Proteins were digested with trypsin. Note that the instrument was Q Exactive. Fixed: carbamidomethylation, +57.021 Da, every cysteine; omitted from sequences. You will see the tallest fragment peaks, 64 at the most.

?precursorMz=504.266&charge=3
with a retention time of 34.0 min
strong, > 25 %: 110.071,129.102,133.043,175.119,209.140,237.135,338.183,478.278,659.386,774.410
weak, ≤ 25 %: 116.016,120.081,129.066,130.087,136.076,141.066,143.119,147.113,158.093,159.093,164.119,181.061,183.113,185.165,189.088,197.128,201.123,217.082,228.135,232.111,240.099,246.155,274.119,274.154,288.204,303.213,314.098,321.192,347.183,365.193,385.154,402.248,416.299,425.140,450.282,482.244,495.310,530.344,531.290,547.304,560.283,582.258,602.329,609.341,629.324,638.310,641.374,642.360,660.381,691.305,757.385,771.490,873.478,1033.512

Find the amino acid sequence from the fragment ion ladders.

The 3+ precursor at m/z 504.266 corresponds to a neutral mass of 1509.776 Da.

From the C-terminus, the y series, with water plus one proton (19.018) as its origin:
y1 175.119: +156.101 = R
y2 288.204: +113.085 = L/I
y3 416.299: +128.095 = K
y4 530.344: +114.045 = N
y5 659.386: +129.042 = E
y6 774.410: +115.024 = D
y7 873.478: +99.068 = V
y8 1033.512: +160.034 = C(+57.02)
Intact peptide (MH+) less the final y ion: 477.27 = a gap (residues unknown)

b ions read from the N-terminal end; the starting point is a proton (1.007):
b2 237.135: +236.128 = a gap consistent with H + V
b3 365.193: +128.058 = Q
b4 478.278: +113.085 = L/I
b5 638.310: +160.032 = C(+57.02)

These singly charged ions give only part of the sequence: (236.128 Da)QLCVDENKLR. Each L may be isoleucine.

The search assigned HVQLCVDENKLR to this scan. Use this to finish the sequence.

236.128 Da is HV, whose residues add up to 236.127.
Total: 1509.772 Da calculated, 1509.776 Da from the precursor.

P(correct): 0.99
Marked peaks:
110.071,imm(H)
133.043,imm(C(cam))
158.093,y1-NH3+
175.119,y1+
209.140,a2+
228.135,VQ internal
237.135,b2+
288.204,y2+
321.192,y5-H2O++
347.183,b3-H2O+
365.193,b3+
416.299,y3+
450.282,a4+
478.278,b4+
530.344,y4+
629.324,y10-NH3++
638.310,b5+
641.374,y5-H2O+
642.360,y5-NH3+
659.386,y5+
757.385,y6-NH3+
774.410,y6+
873.478,y7+
1033.512,y8+